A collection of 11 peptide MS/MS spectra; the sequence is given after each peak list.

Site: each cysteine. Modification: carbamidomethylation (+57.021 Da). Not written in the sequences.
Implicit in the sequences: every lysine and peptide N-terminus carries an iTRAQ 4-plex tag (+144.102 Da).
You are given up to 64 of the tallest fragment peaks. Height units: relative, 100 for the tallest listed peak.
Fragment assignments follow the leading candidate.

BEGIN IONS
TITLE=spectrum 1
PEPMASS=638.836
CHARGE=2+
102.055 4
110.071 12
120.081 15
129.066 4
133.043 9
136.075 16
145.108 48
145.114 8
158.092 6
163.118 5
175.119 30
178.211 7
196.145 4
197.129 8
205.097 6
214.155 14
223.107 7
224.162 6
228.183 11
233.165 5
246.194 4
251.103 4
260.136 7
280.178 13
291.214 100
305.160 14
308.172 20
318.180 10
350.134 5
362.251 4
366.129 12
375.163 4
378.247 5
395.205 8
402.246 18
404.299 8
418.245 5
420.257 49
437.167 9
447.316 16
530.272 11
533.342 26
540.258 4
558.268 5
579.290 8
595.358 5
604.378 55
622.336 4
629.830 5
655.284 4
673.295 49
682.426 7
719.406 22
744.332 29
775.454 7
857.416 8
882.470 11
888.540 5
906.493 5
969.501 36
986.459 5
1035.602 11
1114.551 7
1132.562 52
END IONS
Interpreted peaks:
- y1, 291.21
- y2, 420.26
- y3, 533.34
- y4, 604.38
- y5, 719.41
- y6, 882.47
- y7, 969.50
- b1, 308.17
- b2, 395.21
- b3, 558.27
- b4, 673.30
- b5, 744.33
- b6, 857.42
- b7, 986.46
- y2-H2O, 402.25
- b3-H2O, 540.26
- b4-H2O, 655.28
- a1, 280.18
- a3, 530.27
- parent-H2O^2, 629.83
- SY-CO internal, 223.11
- SY internal, 251.10
- YDA internal, 350.13
- SYD internal, 366.13
- SYDA internal, 437.17
- Imm-E, 102.06
- Imm-Y, 136.08
- intact tag, 145.11
Best candidate: YSYDALEK
Assignment confidence: secure
Other possibilities: none found
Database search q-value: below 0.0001

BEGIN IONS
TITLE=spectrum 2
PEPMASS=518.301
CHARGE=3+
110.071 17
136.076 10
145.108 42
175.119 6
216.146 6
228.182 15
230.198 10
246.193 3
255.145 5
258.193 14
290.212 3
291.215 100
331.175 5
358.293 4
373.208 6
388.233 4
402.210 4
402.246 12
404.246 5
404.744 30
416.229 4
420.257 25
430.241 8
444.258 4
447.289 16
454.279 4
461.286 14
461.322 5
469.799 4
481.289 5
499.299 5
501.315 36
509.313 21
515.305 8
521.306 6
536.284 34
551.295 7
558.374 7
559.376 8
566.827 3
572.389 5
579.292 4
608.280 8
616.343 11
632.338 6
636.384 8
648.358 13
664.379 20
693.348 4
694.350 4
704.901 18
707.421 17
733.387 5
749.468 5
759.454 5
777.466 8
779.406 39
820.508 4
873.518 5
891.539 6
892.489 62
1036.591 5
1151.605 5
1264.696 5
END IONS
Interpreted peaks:
- y1, 291.22
- y2, 420.26
- y4, 632.34
- y6^2, 509.31
- y7^2, 566.83
- y8^2, 648.36
- b1, 258.19
- b3, 536.28
- b4^2, 404.74
- b5^2, 461.29
- b6, 1036.59
- y2-H2O, 402.25
- y3-H2O, 499.30
- a1, 230.20
- DKI internal, 501.32
- YDK internal, 551.30
- DKID internal, 616.34
- YDKI internal, 664.38
- Imm-Y, 136.08
- intact tag, 145.11
Best candidate: LYDKIDPEK
Assignment confidence: secure
Other possibilities: none found
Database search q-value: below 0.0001

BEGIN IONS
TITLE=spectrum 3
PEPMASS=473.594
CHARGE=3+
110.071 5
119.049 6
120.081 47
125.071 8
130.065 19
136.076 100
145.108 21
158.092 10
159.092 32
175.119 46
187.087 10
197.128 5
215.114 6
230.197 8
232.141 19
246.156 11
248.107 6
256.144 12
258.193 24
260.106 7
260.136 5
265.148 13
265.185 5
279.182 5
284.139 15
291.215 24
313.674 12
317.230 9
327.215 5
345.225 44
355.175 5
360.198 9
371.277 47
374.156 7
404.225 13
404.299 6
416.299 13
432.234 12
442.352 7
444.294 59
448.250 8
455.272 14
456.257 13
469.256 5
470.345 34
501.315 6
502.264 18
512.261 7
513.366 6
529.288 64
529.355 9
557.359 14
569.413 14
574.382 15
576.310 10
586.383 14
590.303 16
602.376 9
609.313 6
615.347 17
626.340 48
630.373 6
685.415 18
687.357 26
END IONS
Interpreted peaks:
- y1, 175.12
- y2, 246.16
- y3, 432.23
- y4, 529.29
- y4^2, 265.15
- y5, 626.34
- y5^2, 313.67
- b1, 232.14
- b2, 345.23
- b3, 444.29
- b4, 630.37
- y1-NH3, 158.09
- y4-NH3, 512.26
- y5-NH3, 609.31
- b2-H2O, 327.22
- a2, 317.23
- a3, 416.30
- a4, 602.38
- PW-CO internal, 256.14
- PW internal, 284.14
- PWA internal, 355.18
- Imm-Y, 136.08
- Imm-W, 159.09
- intact tag, 145.11
Best candidate: SIVWYPPWAR
Assignment confidence: secure
Other possibilities: none found
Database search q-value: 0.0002

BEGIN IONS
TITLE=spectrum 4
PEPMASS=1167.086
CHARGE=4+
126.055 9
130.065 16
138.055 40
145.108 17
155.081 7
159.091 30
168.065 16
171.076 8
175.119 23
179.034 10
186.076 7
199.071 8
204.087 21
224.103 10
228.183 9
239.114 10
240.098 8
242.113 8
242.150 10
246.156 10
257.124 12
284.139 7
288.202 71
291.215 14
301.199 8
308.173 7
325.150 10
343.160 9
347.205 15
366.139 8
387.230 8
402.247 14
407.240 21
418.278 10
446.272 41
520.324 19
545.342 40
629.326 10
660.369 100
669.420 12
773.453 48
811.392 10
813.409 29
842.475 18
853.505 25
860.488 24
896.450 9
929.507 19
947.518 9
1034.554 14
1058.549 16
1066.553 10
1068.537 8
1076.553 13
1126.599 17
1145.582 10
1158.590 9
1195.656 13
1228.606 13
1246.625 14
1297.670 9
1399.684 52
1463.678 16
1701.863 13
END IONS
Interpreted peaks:
- y1, 175.12
- y2, 288.20
- y5, 629.33
- y7, 813.41
- y13, 1463.68
- y17^2, 1066.55
- y19^2, 1158.59
- b1, 246.16
- b2, 347.21
- b3, 446.27
- b4, 545.34
- b5, 660.37
- b6, 773.45
- b7, 860.49
- b8, 947.52
- b9, 1076.55
- y8-CH4SO, 896.45
- y10-CH4SO, 1068.54
- y13-CH4SO, 1399.68
- y17-CH4SO^2, 1034.55
- y19-CH4SO^2, 1126.60
- b7-H2O, 842.48
- b8-H2O, 929.51
- b9-H2O, 1058.55
- b10-H2O, 1145.58
- b11-H2O, 1246.63
- a3, 418.28
- PG internal, 155.08
- PGS-H2O internal, 224.10
- PGS internal, 242.11
- LQ internal, 242.15
- QQ internal, 257.12
- PW internal, 284.14
- STPG internal, 343.16
- PWLK internal, 669.42
- PSPWLK internal, 853.51
- Imm-W, 159.09
- intact tag, 145.11
Best candidate: TTVVDLSSESTLQQWSTPGSTPSPWLKPSFTAM[Oxidation]PSPEDLR
Assignment confidence: probable
Other possibilities: none found
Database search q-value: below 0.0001

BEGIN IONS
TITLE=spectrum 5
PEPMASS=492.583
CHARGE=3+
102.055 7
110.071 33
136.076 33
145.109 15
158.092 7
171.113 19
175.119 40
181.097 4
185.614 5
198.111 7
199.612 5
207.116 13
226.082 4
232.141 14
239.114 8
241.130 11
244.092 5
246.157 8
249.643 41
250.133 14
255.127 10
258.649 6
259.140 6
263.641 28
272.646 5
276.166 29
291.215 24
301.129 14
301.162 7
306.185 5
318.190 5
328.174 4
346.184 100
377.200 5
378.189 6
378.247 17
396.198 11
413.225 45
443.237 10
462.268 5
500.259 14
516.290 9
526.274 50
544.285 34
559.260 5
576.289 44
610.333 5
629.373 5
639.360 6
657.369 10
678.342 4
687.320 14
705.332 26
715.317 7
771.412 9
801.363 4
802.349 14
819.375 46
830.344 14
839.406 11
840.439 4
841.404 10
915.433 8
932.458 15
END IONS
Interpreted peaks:
- y1, 175.12
- y2, 276.17
- y3, 413.23
- y3^2, 207.12
- y4, 576.29
- y5, 705.33
- y6, 819.38
- y7, 932.46
- b1, 232.14
- b2, 346.18
- b3, 443.24
- b4, 544.29
- b5, 657.37
- b6, 771.41
- y1-NH3, 158.09
- y2-NH3, 259.14
- y3-NH3, 396.20
- y3-H2O^2, 198.11
- y4-NH3, 559.26
- y5-H2O, 687.32
- y6-H2O, 801.36
- y6-NH3, 802.35
- y7-NH3, 915.43
- b2-H2O, 328.17
- b4-H2O, 526.27
- b5-H2O, 639.36
- a2, 318.19
- a4, 516.29
- a5, 629.37
- NE-H2O internal, 226.08
- HT internal, 239.11
- NE internal, 244.09
- YH internal, 301.13
- Imm-E, 102.06
- Imm-H, 110.07
- Imm-Y, 136.08
- intact tag, 145.11
Best candidate: SNPTLNEYHTR
Assignment confidence: secure
Other possibilities: none found
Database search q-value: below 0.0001

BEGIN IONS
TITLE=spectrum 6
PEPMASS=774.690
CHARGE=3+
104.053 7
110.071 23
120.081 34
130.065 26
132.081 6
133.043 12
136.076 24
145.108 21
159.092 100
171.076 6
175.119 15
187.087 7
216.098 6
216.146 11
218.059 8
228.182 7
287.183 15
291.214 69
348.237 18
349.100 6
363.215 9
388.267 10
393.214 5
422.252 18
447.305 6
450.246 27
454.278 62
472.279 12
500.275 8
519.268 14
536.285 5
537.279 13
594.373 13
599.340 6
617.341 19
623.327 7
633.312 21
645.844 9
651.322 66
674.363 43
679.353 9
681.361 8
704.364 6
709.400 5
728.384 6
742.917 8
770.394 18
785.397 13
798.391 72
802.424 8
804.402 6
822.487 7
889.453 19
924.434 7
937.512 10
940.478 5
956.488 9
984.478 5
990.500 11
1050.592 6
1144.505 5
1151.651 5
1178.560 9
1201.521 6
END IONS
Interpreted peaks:
- y1, 291.21
- y2, 454.28
- y3, 617.34
- y4, 674.36
- y5, 802.42
- y6, 889.45
- y7, 990.50
- y9, 1178.56
- b1, 216.15
- b2, 287.18
- b3, 450.25
- b4, 537.28
- b5, 651.32
- b6, 798.39
- b7, 984.48
- b8, 1144.51
- b9, 1201.52
- y5-NH3, 785.40
- b4-H2O, 519.27
- b5-H2O, 633.31
- a3, 422.25
- a5, 623.33
- a6, 770.39
- SQ internal, 216.10
- CG internal, 218.06
- CGM internal, 349.10
- Imm-M, 104.05
- Imm-F, 120.08
- Imm-C(cam), 133.04
- Imm-Y, 136.08
- Imm-W, 159.09
- intact tag, 145.11
Best candidate: AAYSNFWCGMTSQGYYK
Assignment confidence: secure
Other possibilities: none found
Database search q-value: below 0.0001

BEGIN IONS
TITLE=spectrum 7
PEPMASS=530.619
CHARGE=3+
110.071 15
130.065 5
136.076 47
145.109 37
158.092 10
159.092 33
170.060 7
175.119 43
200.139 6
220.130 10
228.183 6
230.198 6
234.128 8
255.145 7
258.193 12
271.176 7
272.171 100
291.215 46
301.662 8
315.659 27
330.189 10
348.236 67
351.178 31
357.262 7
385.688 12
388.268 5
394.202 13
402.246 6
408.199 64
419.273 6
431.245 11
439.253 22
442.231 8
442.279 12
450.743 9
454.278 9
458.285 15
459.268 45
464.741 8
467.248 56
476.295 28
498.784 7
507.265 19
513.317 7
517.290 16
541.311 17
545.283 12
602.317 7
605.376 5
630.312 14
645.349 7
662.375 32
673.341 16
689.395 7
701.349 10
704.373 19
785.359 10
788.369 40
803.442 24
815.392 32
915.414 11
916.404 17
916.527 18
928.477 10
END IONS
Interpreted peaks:
- y1, 291.22
- y2, 348.24
- y3, 476.30
- y4, 662.38
- b2, 330.19
- b3, 467.25
- b3^2, 234.13
- b4, 630.31
- b4^2, 315.66
- b5, 701.35
- b5^2, 351.18
- b6, 815.39
- b6^2, 408.20
- b7, 928.48
- b7^2, 464.74
- y3-H2O, 458.29
- y3-NH3, 459.27
- y4-NH3, 645.35
- a3, 439.25
- a4, 602.32
- Imm-H, 110.07
- Imm-Y, 136.08
- Imm-W, 159.09
- intact tag, 145.11
Best candidate: GQHYANIWQGK
Assignment confidence: secure
Other possibilities: none found
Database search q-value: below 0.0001

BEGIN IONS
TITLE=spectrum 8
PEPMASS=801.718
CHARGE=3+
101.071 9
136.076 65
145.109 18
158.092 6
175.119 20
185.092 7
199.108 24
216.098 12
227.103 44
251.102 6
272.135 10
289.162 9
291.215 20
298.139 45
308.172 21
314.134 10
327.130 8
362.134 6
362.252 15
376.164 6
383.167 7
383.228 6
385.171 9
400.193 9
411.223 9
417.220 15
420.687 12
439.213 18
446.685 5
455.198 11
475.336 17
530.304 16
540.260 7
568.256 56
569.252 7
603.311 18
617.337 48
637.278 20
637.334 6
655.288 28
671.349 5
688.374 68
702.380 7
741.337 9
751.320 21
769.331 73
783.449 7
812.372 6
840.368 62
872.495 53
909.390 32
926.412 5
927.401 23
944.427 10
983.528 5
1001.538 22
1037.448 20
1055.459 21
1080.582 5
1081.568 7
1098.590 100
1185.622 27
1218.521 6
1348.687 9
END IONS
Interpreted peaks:
- y1, 175.12
- y2, 289.16
- y3, 417.22
- y4, 530.30
- y5, 617.34
- y6, 688.37
- y8, 872.50
- y9, 1001.54
- y10, 1098.59
- y11, 1185.62
- y12, 1348.69
- b1, 308.17
- b2, 439.21
- b3, 568.26
- b4, 655.29
- b5, 769.33
- b6, 840.37
- b7, 927.40
- b8, 1055.46
- b9, 1218.52
- y1-NH3, 158.09
- y2-NH3, 272.14
- y3-NH3, 400.19
- y6-NH3, 671.35
- y7-H2O, 783.45
- y9-H2O, 983.53
- y10-H2O, 1080.58
- y10-NH3, 1081.57
- b4-H2O, 637.28
- b5-H2O, 751.32
- b7-H2O, 909.39
- b8-H2O, 1037.45
- a2, 411.22
- a3, 540.26
- a5, 741.34
- a6, 812.37
- SP internal, 185.09
- PE-CO internal, 199.11
- SQ internal, 216.10
- PE internal, 227.10
- YS internal, 251.10
- PEA internal, 298.14
- SPE internal, 314.13
- SPEA internal, 385.17
- Imm-Q, 101.07
- Imm-Y, 136.08
- intact tag, 145.11
Best candidate: YMESNASQYSPEALASIQNR
Assignment confidence: secure
Other possibilities: none found
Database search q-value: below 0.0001

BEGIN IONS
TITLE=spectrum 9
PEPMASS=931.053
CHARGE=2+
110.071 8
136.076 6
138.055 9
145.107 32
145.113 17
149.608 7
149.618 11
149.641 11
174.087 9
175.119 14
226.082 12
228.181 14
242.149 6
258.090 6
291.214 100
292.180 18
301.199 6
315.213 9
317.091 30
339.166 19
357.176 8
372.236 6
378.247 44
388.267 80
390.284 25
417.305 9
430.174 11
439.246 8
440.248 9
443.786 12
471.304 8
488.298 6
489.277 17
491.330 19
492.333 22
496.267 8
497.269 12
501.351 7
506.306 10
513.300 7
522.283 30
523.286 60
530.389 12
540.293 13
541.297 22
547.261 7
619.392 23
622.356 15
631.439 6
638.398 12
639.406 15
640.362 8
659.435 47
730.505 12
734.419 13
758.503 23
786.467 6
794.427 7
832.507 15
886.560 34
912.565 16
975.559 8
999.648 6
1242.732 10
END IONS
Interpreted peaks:
- y1, 291.21
- y2, 378.25
- y3, 506.31
- y4, 619.39
- y5, 734.42
- y7, 975.56
- b1, 417.31
- b2, 530.39
- b3, 659.44
- b4, 758.50
- b5, 886.56
- b6, 999.65
- b8, 1242.73
- y3-H2O, 488.30
- y3-NH3, 489.28
- a3, 631.44
- a4, 730.51
- EVQ-H2O internal, 339.17
- EVQ internal, 357.18
Best candidate: KLEVQLQDLQSK
Assignment confidence: probable
Other possibilities: none found
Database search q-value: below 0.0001

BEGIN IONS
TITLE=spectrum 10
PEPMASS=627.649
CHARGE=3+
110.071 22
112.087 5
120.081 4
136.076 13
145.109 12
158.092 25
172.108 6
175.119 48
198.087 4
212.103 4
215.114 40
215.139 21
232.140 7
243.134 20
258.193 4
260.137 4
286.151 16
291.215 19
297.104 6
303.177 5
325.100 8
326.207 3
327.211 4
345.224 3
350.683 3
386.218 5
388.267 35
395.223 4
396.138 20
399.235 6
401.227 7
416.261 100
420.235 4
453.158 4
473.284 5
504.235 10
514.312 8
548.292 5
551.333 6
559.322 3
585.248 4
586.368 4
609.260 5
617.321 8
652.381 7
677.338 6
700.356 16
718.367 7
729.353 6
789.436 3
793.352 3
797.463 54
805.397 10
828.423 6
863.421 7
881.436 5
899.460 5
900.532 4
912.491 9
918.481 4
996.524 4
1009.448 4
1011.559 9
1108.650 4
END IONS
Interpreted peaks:
- y1, 175.12
- y6, 793.35
- b2, 420.24
- b3, 548.29
- b4, 677.34
- b5, 805.40
- b6, 918.48
- y1-NH3, 158.09
- y6-CH4SO, 729.35
- y7-CH4SO, 828.42
- y8-CH4SO, 899.46
- Imm-R-NH3, 112.09
- Imm-F, 120.08
- intact tag, 145.11
Best candidate: FQQEQLAVQDEM[Oxidation]VR
Assignment confidence: secure
Other possibilities: none found
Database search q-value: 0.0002

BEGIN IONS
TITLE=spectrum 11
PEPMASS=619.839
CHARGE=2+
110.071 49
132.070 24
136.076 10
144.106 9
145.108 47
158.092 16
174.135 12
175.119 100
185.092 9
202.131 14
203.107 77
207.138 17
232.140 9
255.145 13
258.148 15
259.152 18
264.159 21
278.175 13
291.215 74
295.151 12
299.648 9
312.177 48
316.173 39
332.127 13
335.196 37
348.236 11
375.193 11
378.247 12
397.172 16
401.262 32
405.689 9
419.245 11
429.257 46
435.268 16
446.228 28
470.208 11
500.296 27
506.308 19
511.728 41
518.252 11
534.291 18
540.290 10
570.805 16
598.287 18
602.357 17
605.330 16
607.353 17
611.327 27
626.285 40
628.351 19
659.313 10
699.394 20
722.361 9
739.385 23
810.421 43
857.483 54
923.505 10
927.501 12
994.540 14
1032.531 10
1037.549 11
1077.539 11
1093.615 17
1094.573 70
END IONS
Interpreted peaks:
- y1, 175.12
- y2, 312.18
- y4, 540.29
- y5, 611.33
- y6, 739.39
- y7, 810.42
- y8, 923.51
- y9, 1037.55
- b1, 202.13
- b2, 316.17
- b3, 429.26
- b4, 500.30
- b5, 628.35
- b6, 699.39
- b8, 927.50
- y1-NH3, 158.09
- y2-NH3, 295.15
- y6-NH3, 722.36
- a1, 174.14
- a3, 401.26
- Imm-H, 110.07
- intact tag, 145.11
Best candidate: GNLAQAVEHR
Assignment confidence: secure
Other possibilities: none found
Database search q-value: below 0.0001

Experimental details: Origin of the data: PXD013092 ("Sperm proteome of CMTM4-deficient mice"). Species: Mus musculus. Sample details: material: sperm; itraq mix: Cmtm4 knockout and wild type. The peptides come from proteins digested with trypsin. The instrument used was Q Exactive.